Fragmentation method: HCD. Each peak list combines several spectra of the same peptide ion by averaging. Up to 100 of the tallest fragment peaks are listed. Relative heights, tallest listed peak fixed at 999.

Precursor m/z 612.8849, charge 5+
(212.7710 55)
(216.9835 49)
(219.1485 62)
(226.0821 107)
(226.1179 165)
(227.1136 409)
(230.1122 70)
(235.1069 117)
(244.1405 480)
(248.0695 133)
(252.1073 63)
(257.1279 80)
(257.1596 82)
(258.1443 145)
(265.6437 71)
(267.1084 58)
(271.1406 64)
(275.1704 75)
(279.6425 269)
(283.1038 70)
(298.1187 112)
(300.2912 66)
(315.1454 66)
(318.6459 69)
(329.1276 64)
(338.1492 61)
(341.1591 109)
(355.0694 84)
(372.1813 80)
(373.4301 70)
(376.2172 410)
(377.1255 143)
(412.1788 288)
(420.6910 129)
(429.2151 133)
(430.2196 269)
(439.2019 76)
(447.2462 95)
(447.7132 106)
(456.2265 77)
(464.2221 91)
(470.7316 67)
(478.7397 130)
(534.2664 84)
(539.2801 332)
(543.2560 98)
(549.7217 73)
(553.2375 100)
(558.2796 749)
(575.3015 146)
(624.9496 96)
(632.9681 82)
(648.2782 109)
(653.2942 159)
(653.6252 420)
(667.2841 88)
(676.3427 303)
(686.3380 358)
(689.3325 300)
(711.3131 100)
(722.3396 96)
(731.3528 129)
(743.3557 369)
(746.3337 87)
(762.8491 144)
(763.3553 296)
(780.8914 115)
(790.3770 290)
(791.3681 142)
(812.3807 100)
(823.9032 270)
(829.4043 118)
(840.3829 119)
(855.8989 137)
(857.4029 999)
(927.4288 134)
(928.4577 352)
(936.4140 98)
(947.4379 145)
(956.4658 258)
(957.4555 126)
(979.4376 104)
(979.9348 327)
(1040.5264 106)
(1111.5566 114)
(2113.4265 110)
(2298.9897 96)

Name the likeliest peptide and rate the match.
1. SRWQQGNVFSC(+57.02)SVM(+15.99)HEALHNHYTQK (confidence 98%)

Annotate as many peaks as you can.
226.1179: y5+++
227.1136: b2-NH3
230.1122: int TQ
235.1069: int FS
244.1405: b2
248.0695: int SC(+57.02)
252.1073: int HN
257.1279: int QQ
257.1596: y2-H2O
258.1443: y2-NH3
267.1084: int HE
271.1406: int GNV
275.1704: y2
279.6425: b4++
315.1454: int WQ
338.1492: int HEA
372.1813: b6++
376.2172: y3
420.6910: b7-NH3++
430.2196: b3
464.2221: y7++
478.7397: b8++
539.2801: y4
543.2560: b9-H2O++
558.2796: b4
653.2942: y16+++
667.2841: b11-NH3++
676.3427: y5
686.3380: b5
689.3325: y11++
743.3557: b6
762.8491: y12++
790.3770: y6
791.3681: y6 isotope
812.3807: y13++
823.9032: y14-CH4SO++
829.4043: a7
840.3829: b7-NH3
855.8989: y14++
857.4029: b7
927.4288: y7
947.4379: y16-CH4SO++
956.4658: b8
957.4555: b8 isotope
979.4376: y16++
1040.5264: y8
1111.5566: y9

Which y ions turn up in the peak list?
y2, y3, y4, y5, y6, y7, y8, y9, y11, y12, y13, y14 and y16.

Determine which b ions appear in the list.
b2, b3, b4, b5, b6, b7 and b8.

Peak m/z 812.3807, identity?
The peak at m/z 812.3807 is assigned to y13++, which represents the last 13 residues (VMHEALHNHYTQK), charge 2+.